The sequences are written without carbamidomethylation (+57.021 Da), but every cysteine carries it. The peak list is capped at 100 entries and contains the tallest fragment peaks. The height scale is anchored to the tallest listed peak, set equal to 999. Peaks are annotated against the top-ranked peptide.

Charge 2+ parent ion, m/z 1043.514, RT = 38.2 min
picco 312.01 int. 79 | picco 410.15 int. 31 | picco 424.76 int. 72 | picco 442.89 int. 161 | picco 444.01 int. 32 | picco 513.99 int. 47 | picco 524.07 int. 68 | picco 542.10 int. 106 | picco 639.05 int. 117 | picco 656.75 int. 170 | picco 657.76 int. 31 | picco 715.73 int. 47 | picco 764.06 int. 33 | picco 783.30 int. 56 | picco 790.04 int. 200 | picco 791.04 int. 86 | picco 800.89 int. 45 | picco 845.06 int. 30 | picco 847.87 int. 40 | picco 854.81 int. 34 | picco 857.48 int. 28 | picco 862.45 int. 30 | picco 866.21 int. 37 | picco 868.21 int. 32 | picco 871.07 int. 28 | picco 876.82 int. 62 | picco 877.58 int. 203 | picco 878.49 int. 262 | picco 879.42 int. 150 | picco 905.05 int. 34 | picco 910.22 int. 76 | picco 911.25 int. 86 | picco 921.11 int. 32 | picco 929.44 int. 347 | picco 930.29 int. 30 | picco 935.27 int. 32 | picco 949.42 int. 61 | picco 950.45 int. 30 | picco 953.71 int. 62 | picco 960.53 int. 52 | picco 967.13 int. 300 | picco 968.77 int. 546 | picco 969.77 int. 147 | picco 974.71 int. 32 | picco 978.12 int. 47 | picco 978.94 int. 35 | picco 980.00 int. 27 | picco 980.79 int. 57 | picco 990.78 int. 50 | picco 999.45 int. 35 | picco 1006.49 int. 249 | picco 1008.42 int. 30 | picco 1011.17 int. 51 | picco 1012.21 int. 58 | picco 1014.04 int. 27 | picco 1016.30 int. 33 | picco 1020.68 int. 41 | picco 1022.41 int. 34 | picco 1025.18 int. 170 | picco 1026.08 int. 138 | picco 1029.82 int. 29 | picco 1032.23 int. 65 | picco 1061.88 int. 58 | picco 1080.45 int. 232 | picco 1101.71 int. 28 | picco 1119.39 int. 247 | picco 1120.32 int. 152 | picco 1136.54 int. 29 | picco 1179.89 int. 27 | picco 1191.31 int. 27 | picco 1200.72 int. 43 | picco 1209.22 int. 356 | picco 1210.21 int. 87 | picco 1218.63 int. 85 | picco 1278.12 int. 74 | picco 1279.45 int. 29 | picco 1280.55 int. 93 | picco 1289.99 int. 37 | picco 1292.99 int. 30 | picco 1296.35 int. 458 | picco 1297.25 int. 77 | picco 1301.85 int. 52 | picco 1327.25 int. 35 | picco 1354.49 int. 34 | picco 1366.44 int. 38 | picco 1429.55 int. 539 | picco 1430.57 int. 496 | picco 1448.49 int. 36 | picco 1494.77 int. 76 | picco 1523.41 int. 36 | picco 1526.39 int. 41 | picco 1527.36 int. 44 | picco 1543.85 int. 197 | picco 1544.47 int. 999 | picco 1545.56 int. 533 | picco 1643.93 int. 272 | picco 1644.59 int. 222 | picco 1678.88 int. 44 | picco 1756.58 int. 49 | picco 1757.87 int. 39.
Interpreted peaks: 790.04 -> y6; 1006.49 -> y8; 1119.39 -> y9; 1218.63 -> y10; 1429.55 -> y12; 1544.47 -> y13; 1756.58 -> y15; 929.44 -> y16(2+); 442.89 -> b4; 542.10 -> b5; 868.21 -> b8; 967.13 -> b9; 1080.45 -> b10; 1209.22 -> b11; 1296.35 -> b12; 1678.88 -> b15; 968.77 -> b17(2+); 312.01 -> b3-18; 524.07 -> b5-18; 639.05 -> b6-18; 949.42 -> b9-18; 1191.31 -> b11-18; 1279.45 -> b12-17; 444.01 -> b4 isotope; 791.04 -> y6 isotope; 1120.32 -> y9 isotope; 1210.21 -> b11 isotope; 1297.25 -> b12 isotope; 1430.57 -> y12 isotope; 1545.56 -> y13 isotope
Ranking: {"DITIVDPNVIESPEREEM": "very strong"}
Theoretical neutral mass: 2084.9936 Da; Matched intensity: 60%; Backbone bonds with an ion: 12 of 17; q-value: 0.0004

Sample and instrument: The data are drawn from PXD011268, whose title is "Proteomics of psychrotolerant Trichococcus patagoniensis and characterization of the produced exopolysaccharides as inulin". The sample analysed here came from Trichococcus patagoniensis. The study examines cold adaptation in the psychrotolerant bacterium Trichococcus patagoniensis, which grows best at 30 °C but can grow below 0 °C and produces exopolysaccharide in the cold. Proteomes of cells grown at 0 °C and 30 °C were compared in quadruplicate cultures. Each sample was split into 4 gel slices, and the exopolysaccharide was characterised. Sample details: strain: DSM 18806T; material: cells; treatment: growth at 0 °C; extract: French press lysate, in-gel tryptic digest; fraction: gel slice b. The digest was prepared with trypsin. Acquisition: CID on LTQ Orbitrap. Low-resolution MS/MS; allow 0.5 m/z on fragment masses.